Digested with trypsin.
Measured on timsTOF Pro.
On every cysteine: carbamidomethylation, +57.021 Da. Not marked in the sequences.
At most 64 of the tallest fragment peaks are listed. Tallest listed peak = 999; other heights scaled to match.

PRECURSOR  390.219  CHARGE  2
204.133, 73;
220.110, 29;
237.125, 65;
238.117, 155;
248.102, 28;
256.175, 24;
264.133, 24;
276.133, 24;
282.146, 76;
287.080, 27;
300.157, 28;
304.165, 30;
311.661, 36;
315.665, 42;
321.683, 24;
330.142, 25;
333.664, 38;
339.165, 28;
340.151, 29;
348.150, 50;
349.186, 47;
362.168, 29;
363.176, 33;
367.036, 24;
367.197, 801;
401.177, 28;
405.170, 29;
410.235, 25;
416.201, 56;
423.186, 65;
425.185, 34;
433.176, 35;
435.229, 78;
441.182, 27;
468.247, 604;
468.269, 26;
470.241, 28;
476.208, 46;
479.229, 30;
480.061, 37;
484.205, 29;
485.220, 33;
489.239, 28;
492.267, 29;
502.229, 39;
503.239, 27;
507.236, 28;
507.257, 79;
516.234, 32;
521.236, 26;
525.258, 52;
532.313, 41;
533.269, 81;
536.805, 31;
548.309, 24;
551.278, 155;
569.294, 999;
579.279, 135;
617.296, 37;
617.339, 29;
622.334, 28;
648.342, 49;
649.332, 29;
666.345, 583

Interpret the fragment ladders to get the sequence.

The precursor sits at m/z 390.219 with charge 2+, so the neutral mass is 778.423 Da.

y-ion series, C-terminus onward, starting at 19.018 (water plus a proton):
y2 204.133: +185.115 = a mass that would fit G + K
y3 367.197: +163.064 = Y
y4 468.247: +101.050 = T
y5 569.294: +101.047 = T
y6 666.345: +97.051 = P
The whole peptide (MH+) lies 113.09 above the last y ion, matching L/I

These steps get as far as LPTTY(185.115 Da), leaving the gaps open. Read L as L or I.

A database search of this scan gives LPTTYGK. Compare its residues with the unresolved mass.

GK accounts for the 185.115 gap (calc. 185.116).
Whole peptide: calculated 778.423 Da, measured 778.423.

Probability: 0.99
What each peak is:
y(2)	204.133
int PTT-H2O	282.146
int PTT	300.157
y(3)-H2O	349.186
y(3)	367.197
int TTYG	423.186
y(4)	468.247
y(5)-H2O	551.278
y(5)	569.294
y(6)-H2O	648.342
y(6)	666.345